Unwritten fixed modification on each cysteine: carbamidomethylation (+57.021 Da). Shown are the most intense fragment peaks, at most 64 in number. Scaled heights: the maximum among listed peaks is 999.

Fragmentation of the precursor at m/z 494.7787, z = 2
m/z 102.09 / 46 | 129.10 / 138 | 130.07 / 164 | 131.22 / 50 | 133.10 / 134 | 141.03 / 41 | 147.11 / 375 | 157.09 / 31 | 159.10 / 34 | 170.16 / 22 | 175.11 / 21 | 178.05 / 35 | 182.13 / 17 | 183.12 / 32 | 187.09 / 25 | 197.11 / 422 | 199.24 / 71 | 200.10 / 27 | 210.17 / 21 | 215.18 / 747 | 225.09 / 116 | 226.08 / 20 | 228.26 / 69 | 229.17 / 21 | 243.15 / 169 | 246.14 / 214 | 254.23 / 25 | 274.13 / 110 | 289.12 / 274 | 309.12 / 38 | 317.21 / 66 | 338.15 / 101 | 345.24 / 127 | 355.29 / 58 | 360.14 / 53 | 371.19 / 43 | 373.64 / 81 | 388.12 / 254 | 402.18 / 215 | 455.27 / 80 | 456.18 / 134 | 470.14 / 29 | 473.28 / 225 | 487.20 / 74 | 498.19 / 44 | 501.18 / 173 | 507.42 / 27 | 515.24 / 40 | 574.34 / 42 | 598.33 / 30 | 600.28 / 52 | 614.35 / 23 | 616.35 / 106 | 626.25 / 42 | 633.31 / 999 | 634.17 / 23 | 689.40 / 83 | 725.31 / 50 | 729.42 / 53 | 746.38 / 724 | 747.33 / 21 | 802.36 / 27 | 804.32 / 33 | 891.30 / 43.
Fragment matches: 147.11 = y1; 246.14 = y2; 345.24 = y3; 473.28 = y4; 633.31 = y5; 317.21 = y5²⁺; 746.38 = y6; 373.64 = y6²⁺; 243.15 = b2; 129.10 = y1-H2O; 130.07 = y1-NH3; 455.27 = y4-H2O; 456.18 = y4-NH3; 729.42 = y6-NH3; 225.09 = b2-H2O; 338.15 = b3-H2O; 498.19 = b4-H2O; 626.25 = b5-H2O; 725.31 = b6-H2O; 102.09 = a1; 215.18 = a2; 616.35 = y5-NH3 or a5; 634.17 = y5 iso1; 747.33 = y6 iso1
Proposed peptide: ELLCQVVK
Probability correct: 99%
Other candidates: nothing close
Modified residues: only the fixed ones
Calculated monoisotopic mass: 987.5423 Da
Share of listed intensity explained: 63%
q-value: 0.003
Neutral mass: 987.543 Da
Order not fixed by the main ion series: E1-L2

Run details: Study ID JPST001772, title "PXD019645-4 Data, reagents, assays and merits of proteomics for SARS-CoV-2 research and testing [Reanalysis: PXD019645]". Cell lysates digested, fractionated, analysed by LC-MS/MS on an Orbitrap Fusion Lumos. Proteins were digested with trypsin. The experiment used Orbitrap Fusion Lumos as its mass spectrometer. MS2 resolution: low (0.5 m/z tolerance).